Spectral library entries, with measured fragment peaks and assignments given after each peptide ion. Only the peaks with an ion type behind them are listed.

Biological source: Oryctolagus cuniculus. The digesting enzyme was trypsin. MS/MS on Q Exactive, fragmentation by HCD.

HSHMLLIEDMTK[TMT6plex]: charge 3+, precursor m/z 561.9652
104.05	73	imm M
110.07	61	imm H
230.17	89	intact tag
247.10	32	b4^2+
376.27	84	y1
477.32	86	y2
493.20	100	b4
606.28	35	b5
608.36	32	y3
719.36	38	b6
ID confidence: almost certain, 99%

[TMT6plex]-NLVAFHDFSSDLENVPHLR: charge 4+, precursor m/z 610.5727
102.06	18	imm E
110.07	92	imm H
120.08	17	imm F
175.12	33	y1
213.13	24	y3^2+
235.11	13	internal-FS
235.12	42	internal-PH
253.09	14	internal-HD
261.66	25	y4^2+
288.20	13	y2
344.21	17	b1
408.23	10	y3-NH3
425.26	18	y3
457.30	16	b2
505.29	11	y4-NH3
513.78	74	b7^2+
522.31	100	y4
556.36	27	b3
587.32	23	b8^2+
621.83	12	b9-H2O^2+
627.40	26	b4
722.85	15	b11-H2O^2+
731.86	44	b11^2+
735.42	13	y6
774.47	37	b5
ID confidence: almost certain, 99%